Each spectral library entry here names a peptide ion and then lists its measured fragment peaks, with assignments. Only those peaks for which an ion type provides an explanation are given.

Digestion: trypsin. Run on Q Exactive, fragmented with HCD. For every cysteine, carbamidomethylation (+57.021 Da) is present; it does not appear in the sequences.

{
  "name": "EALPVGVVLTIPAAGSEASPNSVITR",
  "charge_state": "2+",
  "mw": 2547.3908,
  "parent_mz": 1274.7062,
  "peaks": [
  {"Mz": 2039.112, "int": 4, "ann": "y21"},
  {"Mz": 1982.093, "int": 1, "ann": "y20"},
  {"Mz": 1883.023, "int": 11, "ann": "y19"},
  {"Mz": 1783.955, "int": 13, "ann": "y18"},
  {"Mz": 1670.869, "int": 17, "ann": "y17"},
  {"Mz": 1569.822, "int": 13, "ann": "y16"},
  {"Mz": 1456.738, "int": 100, "ann": "y15"},
  {"Mz": 1439.722, "int": 4, "ann": "y15-NH3"},
  {"Mz": 1438.730, "int": 2, "ann": "y15-H2O"},
  {"Mz": 1359.684, "int": 2, "ann": "y14"},
  {"Mz": 1288.646, "int": 3, "ann": "y13"},
  {"Mz": 1217.610, "int": 6, "ann": "y12"},
  {"Mz": 1160.595, "int": 2, "ann": "y11"},
  {"Mz": 1074.656, "int": 3, "ann": "b11-H2O"},
  {"Mz": 1073.561, "int": 1, "ann": "y10"},
  {"Mz": 979.582, "int": 2, "ann": "b10"},
  {"Mz": 961.572, "int": 7, "ann": "b10-H2O"},
  {"Mz": 944.514, "int": 4, "ann": "y9"},
  {"Mz": 878.534, "int": 4, "ann": "b9"},
  {"Mz": 873.479, "int": 2, "ann": "y8"},
  {"Mz": 786.446, "int": 5, "ann": "y7"},
  {"Mz": 765.450, "int": 9, "ann": "b8"},
  {"Mz": 747.440, "int": 1, "ann": "b8-H2O"},
  {"Mz": 737.457, "int": 1, "ann": "a8"},
  {"Mz": 666.378, "int": 8, "ann": "b7"},
  {"Mz": 638.384, "int": 3, "ann": "a7"},
  {"Mz": 567.314, "int": 3, "ann": "b6"},
  {"Mz": 565.371, "int": 9, "ann": "internal-PVGVVL"},
  {"Mz": 549.303, "int": 3, "ann": "b6-H2O"},
  {"Mz": 510.293, "int": 3, "ann": "b5"},
  {"Mz": 492.283, "int": 2, "ann": "b5-H2O"},
  {"Mz": 452.287, "int": 14, "ann": "internal-PVGVV"},
  {"Mz": 411.224, "int": 2, "ann": "b4"},
  {"Mz": 389.250, "int": 2, "ann": "y3"},
  {"Mz": 369.249, "int": 1, "ann": "internal-GVVL"},
  {"Mz": 353.218, "int": 14, "ann": "internal-PVGV"},
  {"Mz": 314.170, "int": 2, "ann": "b3"},
  {"Mz": 310.211, "int": 1, "ann": "internal-LPV"},
  {"Mz": 276.166, "int": 1, "ann": "y2"},
  {"Mz": 256.165, "int": 1, "ann": "internal-VGV"},
  {"Mz": 254.150, "int": 8, "ann": "internal-PVG"},
  {"Mz": 211.144, "int": 1, "ann": "internal-LP"},
  {"Mz": 201.087, "int": 3, "ann": "b2"},
  {"Mz": 197.128, "int": 4, "ann": "internal-PV"},
  {"Mz": 175.119, "int": 2, "ann": "y1"}
]
}
Estimated probability: 0.99

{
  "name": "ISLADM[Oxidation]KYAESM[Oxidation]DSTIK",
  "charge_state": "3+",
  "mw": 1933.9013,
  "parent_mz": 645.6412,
  "peaks": [
  {"Mz": 1288.614, "int": 11, "ann": "y11"},
  {"Mz": 1224.610, "int": 7, "ann": "y11-CH4SO"},
  {"Mz": 1160.514, "int": 45, "ann": "y10"},
  {"Mz": 1142.503, "int": 4, "ann": "y10-H2O"},
  {"Mz": 1096.513, "int": 29, "ann": "y10-CH4SO"},
  {"Mz": 997.451, "int": 48, "ann": "y9"},
  {"Mz": 933.451, "int": 23, "ann": "y9-CH4SO"},
  {"Mz": 926.411, "int": 22, "ann": "y8"},
  {"Mz": 911.918, "int": 40, "ann": "y16 2+ isotope"},
  {"Mz": 911.416, "int": 26, "ann": "y16 2+"},
  {"Mz": 902.410, "int": 5, "ann": "y16-H2O 2+"},
  {"Mz": 879.417, "int": 44, "ann": "y16-CH4SO 2+"},
  {"Mz": 867.900, "int": 18, "ann": "y15 2+"},
  {"Mz": 862.414, "int": 12, "ann": "y8-CH4SO"},
  {"Mz": 836.402, "int": 23, "ann": "y15-CH4SO 2+ isotope"},
  {"Mz": 835.901, "int": 17, "ann": "y15-CH4SO 2+"},
  {"Mz": 811.357, "int": 30, "ann": "y14 2+"},
  {"Mz": 797.371, "int": 31, "ann": "y7"},
  {"Mz": 779.358, "int": 34, "ann": "y7-H2O"},
  {"Mz": 776.339, "int": 15, "ann": "y13 2+ isotope"},
  {"Mz": 775.836, "int": 11, "ann": "y13 2+"},
  {"Mz": 743.840, "int": 14, "ann": "y13-CH4SO 2+"},
  {"Mz": 733.373, "int": 18, "ann": "y7-CH4SO"},
  {"Mz": 718.325, "int": 20, "ann": "y12 2+"},
  {"Mz": 710.341, "int": 8, "ann": "y6"},
  {"Mz": 686.326, "int": 19, "ann": "y12-CH4SO 2+"},
  {"Mz": 563.305, "int": 11, "ann": "y5"},
  {"Mz": 561.268, "int": 8, "ann": "b10-NH3 2+"},
  {"Mz": 554.230, "int": 5, "ann": "internal-DM[Oxidation]KY"},
  {"Mz": 462.201, "int": 5, "ann": "internal-ADM[Oxidation]K"},
  {"Mz": 448.277, "int": 30, "ann": "y4"},
  {"Mz": 447.190, "int": 5, "ann": "internal-LADM[Oxidation]"},
  {"Mz": 439.201, "int": 4, "ann": "internal-M[Oxidation]KY"},
  {"Mz": 399.190, "int": 4, "ann": "y7 2+"},
  {"Mz": 391.165, "int": 9, "ann": "internal-DM[Oxidation]K"},
  {"Mz": 387.188, "int": 11, "ann": "internal-SLAD"},
  {"Mz": 361.244, "int": 9, "ann": "y3"},
  {"Mz": 350.102, "int": 6, "ann": "internal-SM[Oxidation]D"},
  {"Mz": 334.106, "int": 14, "ann": "internal-ADM[Oxidation]"},
  {"Mz": 314.207, "int": 4, "ann": "b3"},
  {"Mz": 300.155, "int": 16, "ann": "internal-LAD"},
  {"Mz": 296.197, "int": 26, "ann": "b3-H2O"},
  {"Mz": 276.138, "int": 18, "ann": "internal-M[Oxidation]K"},
  {"Mz": 272.159, "int": 7, "ann": "internal-SLA"},
  {"Mz": 263.070, "int": 16, "ann": "internal-DM[Oxidation]"},
  {"Mz": 260.197, "int": 21, "ann": "y2"},
  {"Mz": 235.108, "int": 13, "ann": "internal-YA"},
  {"Mz": 215.139, "int": 4, "ann": "internal-TI"},
  {"Mz": 201.123, "int": 93, "ann": "b2"},
  {"Mz": 187.144, "int": 6, "ann": "internal-TI-CO"},
  {"Mz": 185.128, "int": 11, "ann": "internal-LA"},
  {"Mz": 183.113, "int": 14, "ann": "b2-H2O"},
  {"Mz": 173.128, "int": 100, "ann": "a2"},
  {"Mz": 157.133, "int": 13, "ann": "internal-LA-CO"},
  {"Mz": 147.113, "int": 30, "ann": "y1"},
  {"Mz": 136.076, "int": 17, "ann": "immonium Y"}
]
}
Estimated probability: 0.99

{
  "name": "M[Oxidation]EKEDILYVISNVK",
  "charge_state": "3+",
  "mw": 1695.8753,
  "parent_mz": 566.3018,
  "peaks": [
  {"Mz": 1038.481, "int": 5, "ann": "b8"},
  {"Mz": 974.487, "int": 2, "ann": "b8-CH4SO"},
  {"Mz": 935.558, "int": 2, "ann": "y8"},
  {"Mz": 875.418, "int": 20, "ann": "b7"},
  {"Mz": 857.411, "int": 2, "ann": "b7-H2O"},
  {"Mz": 847.424, "int": 3, "ann": "a7"},
  {"Mz": 822.472, "int": 33, "ann": "y7"},
  {"Mz": 811.421, "int": 5, "ann": "b7-CH4SO"},
  {"Mz": 762.334, "int": 39, "ann": "b6"},
  {"Mz": 744.325, "int": 4, "ann": "b6-H2O"},
  {"Mz": 734.340, "int": 7, "ann": "a6"},
  {"Mz": 698.336, "int": 8, "ann": "b6-CH4SO"},
  {"Mz": 659.409, "int": 39, "ann": "y6"},
  {"Mz": 649.250, "int": 20, "ann": "b5"},
  {"Mz": 585.250, "int": 3, "ann": "b5-CH4SO"},
  {"Mz": 560.341, "int": 55, "ann": "y5"},
  {"Mz": 542.334, "int": 2, "ann": "y5-H2O"},
  {"Mz": 534.224, "int": 3, "ann": "b4"},
  {"Mz": 486.256, "int": 5, "ann": "internal-KEDI"},
  {"Mz": 447.256, "int": 37, "ann": "y4"},
  {"Mz": 430.229, "int": 5, "ann": "y4-NH3"},
  {"Mz": 414.235, "int": 8, "ann": "internal-VISN"},
  {"Mz": 405.181, "int": 3, "ann": "b3"},
  {"Mz": 381.671, "int": 3, "ann": "b6 2+"},
  {"Mz": 376.223, "int": 3, "ann": "internal-LYV"},
  {"Mz": 360.224, "int": 9, "ann": "y3"},
  {"Mz": 358.161, "int": 3, "ann": "internal-EDI"},
  {"Mz": 343.198, "int": 3, "ann": "y3-NH3"},
  {"Mz": 325.129, "int": 4, "ann": "b5 2+"},
  {"Mz": 315.166, "int": 9, "ann": "internal-ISN"},
  {"Mz": 301.151, "int": 6, "ann": "internal-SNV"},
  {"Mz": 297.156, "int": 3, "ann": "internal-ISN-H2O"},
  {"Mz": 277.155, "int": 6, "ann": "internal-LY"},
  {"Mz": 277.085, "int": 4, "ann": "b2"},
  {"Mz": 263.139, "int": 9, "ann": "internal-YV"},
  {"Mz": 258.145, "int": 2, "ann": "internal-EK"},
  {"Mz": 249.160, "int": 13, "ann": "internal-LY-CO"},
  {"Mz": 249.090, "int": 2, "ann": "a2"},
  {"Mz": 246.181, "int": 9, "ann": "y2"},
  {"Mz": 235.144, "int": 19, "ann": "internal-YV-CO"},
  {"Mz": 214.118, "int": 2, "ann": "internal-NV"},
  {"Mz": 213.160, "int": 6, "ann": "internal-VI"},
  {"Mz": 202.082, "int": 13, "ann": "internal-SN"},
  {"Mz": 201.124, "int": 5, "ann": "internal-IS"},
  {"Mz": 186.124, "int": 5, "ann": "internal-NV-CO"},
  {"Mz": 185.165, "int": 10, "ann": "internal-VI-CO"},
  {"Mz": 147.113, "int": 12, "ann": "y1"},
  {"Mz": 136.076, "int": 100, "ann": "immonium Y"},
  {"Mz": 130.086, "int": 5, "ann": "y1-NH3"},
  {"Mz": 129.102, "int": 17, "ann": "y1-H2O"}
]
}
Estimated probability: 0.99

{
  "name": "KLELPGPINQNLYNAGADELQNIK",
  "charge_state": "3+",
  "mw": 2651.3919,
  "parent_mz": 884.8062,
  "peaks": [
  {"Mz": 1481.820, "int": 8, "ann": "b13 isotope"},
  {"Mz": 1480.814, "int": 8, "ann": "b13"},
  {"Mz": 1448.740, "int": 8, "ann": "y13"},
  {"Mz": 1335.655, "int": 48, "ann": "y12"},
  {"Mz": 1318.625, "int": 13, "ann": "y12-NH3"},
  {"Mz": 1317.758, "int": 21, "ann": "b12"},
  {"Mz": 1300.729, "int": 5, "ann": "b12-NH3"},
  {"Mz": 1204.672, "int": 23, "ann": "b11"},
  {"Mz": 1187.645, "int": 8, "ann": "b11-NH3"},
  {"Mz": 1172.592, "int": 66, "ann": "y11"},
  {"Mz": 1155.570, "int": 13, "ann": "y11-NH3"},
  {"Mz": 1090.629, "int": 11, "ann": "b10"},
  {"Mz": 1085.553, "int": 15, "ann": "y20 2+ isotope"},
  {"Mz": 1085.054, "int": 9, "ann": "y20 2+"},
  {"Mz": 1058.548, "int": 48, "ann": "y10"},
  {"Mz": 987.511, "int": 100, "ann": "y9"},
  {"Mz": 962.567, "int": 16, "ann": "b9"},
  {"Mz": 930.490, "int": 22, "ann": "y8"},
  {"Mz": 859.452, "int": 34, "ann": "y7"},
  {"Mz": 848.524, "int": 31, "ann": "b8"},
  {"Mz": 833.954, "int": 13, "ann": "b15 2+ isotope"},
  {"Mz": 833.452, "int": 8, "ann": "b15 2+"},
  {"Mz": 820.528, "int": 5, "ann": "a8"},
  {"Mz": 744.425, "int": 23, "ann": "y6"},
  {"Mz": 726.417, "int": 5, "ann": "y6-H2O"},
  {"Mz": 659.380, "int": 26, "ann": "b12 2+"},
  {"Mz": 638.388, "int": 21, "ann": "b6"},
  {"Mz": 615.383, "int": 22, "ann": "y5"},
  {"Mz": 607.320, "int": 14, "ann": "internal-PGPINQ"},
  {"Mz": 602.839, "int": 20, "ann": "b11 2+"},
  {"Mz": 594.327, "int": 9, "ann": "b11-NH3 2+"},
  {"Mz": 545.817, "int": 10, "ann": "b10 2+"},
  {"Mz": 502.299, "int": 25, "ann": "y4"},
  {"Mz": 486.219, "int": 6, "ann": "internal-DELQ"},
  {"Mz": 485.273, "int": 15, "ann": "y4-NH3"},
  {"Mz": 484.314, "int": 81, "ann": "b4"},
  {"Mz": 479.262, "int": 16, "ann": "internal-PGPIN"},
  {"Mz": 470.236, "int": 7, "ann": "internal-INQN"},
  {"Mz": 466.304, "int": 9, "ann": "b4-H2O"},
  {"Mz": 462.235, "int": 8, "ann": "internal-LYNA"},
  {"Mz": 456.318, "int": 23, "ann": "a4"},
  {"Mz": 391.198, "int": 5, "ann": "internal-NLY"},
  {"Mz": 374.240, "int": 28, "ann": "y3"},
  {"Mz": 371.229, "int": 24, "ann": "b3"},
  {"Mz": 365.218, "int": 18, "ann": "internal-LPGP"},
  {"Mz": 357.214, "int": 6, "ann": "y3-NH3"},
  {"Mz": 357.152, "int": 9, "ann": "internal-NQN"},
  {"Mz": 356.218, "int": 9, "ann": "internal-LEL"},
  {"Mz": 356.193, "int": 13, "ann": "internal-INQ"},
  {"Mz": 353.218, "int": 12, "ann": "b3-H2O"},
  {"Mz": 349.151, "int": 7, "ann": "internal-YNA"},
  {"Mz": 325.188, "int": 5, "ann": "internal-PIN"},
  {"Mz": 278.113, "int": 15, "ann": "internal-YN"},
  {"Mz": 260.197, "int": 10, "ann": "y2"},
  {"Mz": 245.077, "int": 7, "ann": "internal-DE"},
  {"Mz": 243.134, "int": 22, "ann": "internal-LE"},
  {"Mz": 243.109, "int": 31, "ann": "internal-NQ"},
  {"Mz": 242.186, "int": 11, "ann": "b2"},
  {"Mz": 228.134, "int": 7, "ann": "internal-IN"},
  {"Mz": 225.160, "int": 5, "ann": "b2-NH3"},
  {"Mz": 215.139, "int": 11, "ann": "internal-LE-CO"},
  {"Mz": 211.144, "int": 7, "ann": "internal-LP"},
  {"Mz": 200.139, "int": 10, "ann": "internal-IN-CO"},
  {"Mz": 186.087, "int": 11, "ann": "internal-NA"},
  {"Mz": 183.149, "int": 14, "ann": "internal-LP-CO"}
]
}
Estimated probability: 0.99

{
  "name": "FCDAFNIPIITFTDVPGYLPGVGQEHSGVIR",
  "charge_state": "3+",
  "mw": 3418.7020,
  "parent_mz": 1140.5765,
  "peaks": [
  {"Mz": 2229.127, "int": 5, "ann": "y21"},
  {"Mz": 2128.075, "int": 4, "ann": "y20"},
  {"Mz": 1981.013, "int": 11, "ann": "y19"},
  {"Mz": 1879.965, "int": 7, "ann": "y18"},
  {"Mz": 1764.938, "int": 14, "ann": "y17"},
  {"Mz": 1665.869, "int": 100, "ann": "y16"},
  {"Mz": 1648.855, "int": 4, "ann": "y16-NH3"},
  {"Mz": 1568.820, "int": 7, "ann": "y15"},
  {"Mz": 1512.801, "int": 3, "ann": "y14 isotope"},
  {"Mz": 1511.795, "int": 3, "ann": "y14"},
  {"Mz": 1348.733, "int": 15, "ann": "y13"},
  {"Mz": 1277.180, "int": 22, "ann": "y24 2+ isotope"},
  {"Mz": 1276.679, "int": 13, "ann": "y24 2+"},
  {"Mz": 1267.670, "int": 2, "ann": "y24-H2O 2+"},
  {"Mz": 1235.649, "int": 70, "ann": "y12"},
  {"Mz": 1218.625, "int": 4, "ann": "y12-NH3"},
  {"Mz": 1138.594, "int": 5, "ann": "y11"},
  {"Mz": 1115.069, "int": 3, "ann": "y21 2+"},
  {"Mz": 1081.575, "int": 2, "ann": "y10"},
  {"Mz": 982.506, "int": 14, "ann": "y9"},
  {"Mz": 925.485, "int": 2, "ann": "y8"},
  {"Mz": 883.479, "int": 4, "ann": "y17 2+ isotope"},
  {"Mz": 882.972, "int": 3, "ann": "y17 2+"},
  {"Mz": 868.365, "int": 21, "ann": "b7"},
  {"Mz": 851.339, "int": 8, "ann": "b7-NH3"},
  {"Mz": 840.369, "int": 3, "ann": "a7"},
  {"Mz": 833.438, "int": 12, "ann": "y16 2+"},
  {"Mz": 797.425, "int": 3, "ann": "y7"},
  {"Mz": 755.280, "int": 8, "ann": "b6"},
  {"Mz": 738.253, "int": 7, "ann": "b6-NH3"},
  {"Mz": 674.869, "int": 4, "ann": "y13 2+"},
  {"Mz": 673.394, "int": 3, "ann": "internal-PIITFT"},
  {"Mz": 668.383, "int": 9, "ann": "y6"},
  {"Mz": 641.238, "int": 6, "ann": "b5"},
  {"Mz": 618.328, "int": 17, "ann": "y12 2+"},
  {"Mz": 613.244, "int": 6, "ann": "a5"},
  {"Mz": 572.344, "int": 5, "ann": "internal-PIITF"},
  {"Mz": 531.326, "int": 5, "ann": "y5"},
  {"Mz": 494.170, "int": 17, "ann": "b4"},
  {"Mz": 466.173, "int": 4, "ann": "a4"},
  {"Mz": 465.198, "int": 5, "ann": "internal-TFTD"},
  {"Mz": 448.185, "int": 5, "ann": "internal-DAFN"},
  {"Mz": 446.240, "int": 4, "ann": "internal-AFNI"},
  {"Mz": 444.293, "int": 4, "ann": "y4"},
  {"Mz": 431.229, "int": 5, "ann": "internal-PGYL"},
  {"Mz": 425.276, "int": 10, "ann": "internal-PIIT"},
  {"Mz": 423.133, "int": 23, "ann": "b3"},
  {"Mz": 375.202, "int": 5, "ann": "internal-FNI"},
  {"Mz": 364.149, "int": 2, "ann": "internal-FTD"},
  {"Mz": 347.102, "int": 11, "ann": "internal-CDA"},
  {"Mz": 334.140, "int": 4, "ann": "internal-DAF"},
  {"Mz": 333.155, "int": 5, "ann": "internal-AFN"},
  {"Mz": 324.228, "int": 15, "ann": "internal-IPI"},
  {"Mz": 318.145, "int": 14, "ann": "internal-PGY"},
  {"Mz": 308.106, "int": 14, "ann": "b2"},
  {"Mz": 288.202, "int": 3, "ann": "y2"},
  {"Mz": 280.112, "int": 3, "ann": "a2"},
  {"Mz": 276.065, "int": 7, "ann": "internal-CD"},
  {"Mz": 262.118, "int": 6, "ann": "internal-FN"},
  {"Mz": 249.123, "int": 3, "ann": "internal-TF"}
]
}
Estimated probability: 0.99

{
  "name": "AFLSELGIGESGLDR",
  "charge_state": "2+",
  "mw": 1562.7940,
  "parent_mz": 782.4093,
  "peaks": [
  {"Mz": 1345.698, "int": 11, "ann": "y13"},
  {"Mz": 1232.613, "int": 41, "ann": "y12"},
  {"Mz": 1214.600, "int": 3, "ann": "y12-H2O"},
  {"Mz": 1145.580, "int": 16, "ann": "y11"},
  {"Mz": 1127.573, "int": 3, "ann": "y11-H2O"},
  {"Mz": 1016.538, "int": 41, "ann": "y10"},
  {"Mz": 903.453, "int": 100, "ann": "y9"},
  {"Mz": 886.432, "int": 3, "ann": "y9-NH3"},
  {"Mz": 885.445, "int": 2, "ann": "y9-H2O"},
  {"Mz": 846.432, "int": 21, "ann": "y8"},
  {"Mz": 733.347, "int": 69, "ann": "y7"},
  {"Mz": 718.375, "int": 4, "ann": "b7"},
  {"Mz": 716.325, "int": 2, "ann": "y7-NH3"},
  {"Mz": 700.364, "int": 3, "ann": "b7-H2O"},
  {"Mz": 676.326, "int": 11, "ann": "y6"},
  {"Mz": 643.345, "int": 2, "ann": "b6-H2O"},
  {"Mz": 548.274, "int": 7, "ann": "b5"},
  {"Mz": 547.284, "int": 17, "ann": "y5"},
  {"Mz": 530.261, "int": 11, "ann": "b5-H2O"},
  {"Mz": 520.277, "int": 2, "ann": "a5"},
  {"Mz": 460.252, "int": 5, "ann": "y4"},
  {"Mz": 419.229, "int": 6, "ann": "b4"},
  {"Mz": 401.218, "int": 5, "ann": "b4-H2O"},
  {"Mz": 387.187, "int": 3, "ann": "internal-SELG"},
  {"Mz": 357.177, "int": 2, "ann": "internal-GIGE"},
  {"Mz": 348.191, "int": 3, "ann": "internal-FLS"},
  {"Mz": 332.197, "int": 15, "ann": "b3"},
  {"Mz": 330.182, "int": 2, "ann": "internal-FLS-H2O"},
  {"Mz": 330.165, "int": 11, "ann": "internal-LSE"},
  {"Mz": 312.155, "int": 10, "ann": "internal-LSE-H2O"},
  {"Mz": 290.145, "int": 4, "ann": "y2"},
  {"Mz": 273.119, "int": 2, "ann": "y2-NH3"},
  {"Mz": 261.160, "int": 5, "ann": "internal-FL"},
  {"Mz": 258.145, "int": 4, "ann": "internal-SGL"},
  {"Mz": 243.134, "int": 3, "ann": "internal-EL"},
  {"Mz": 233.165, "int": 6, "ann": "internal-FL-CO"},
  {"Mz": 228.134, "int": 4, "ann": "internal-GIG"},
  {"Mz": 219.113, "int": 58, "ann": "b2"},
  {"Mz": 217.082, "int": 8, "ann": "internal-SE"},
  {"Mz": 215.139, "int": 6, "ann": "internal-EL-CO"},
  {"Mz": 201.123, "int": 9, "ann": "internal-LS"},
  {"Mz": 199.071, "int": 4, "ann": "internal-SE-H2O"},
  {"Mz": 191.118, "int": 40, "ann": "a2"},
  {"Mz": 183.113, "int": 4, "ann": "internal-LS-H2O"},
  {"Mz": 175.119, "int": 29, "ann": "y1"},
  {"Mz": 173.128, "int": 3, "ann": "internal-LS-CO"},
  {"Mz": 171.113, "int": 3, "ann": "internal-LG"},
  {"Mz": 143.118, "int": 2, "ann": "internal-LG-CO"},
  {"Mz": 120.081, "int": 38, "ann": "immonium F"}
]
}
Estimated probability: 0.99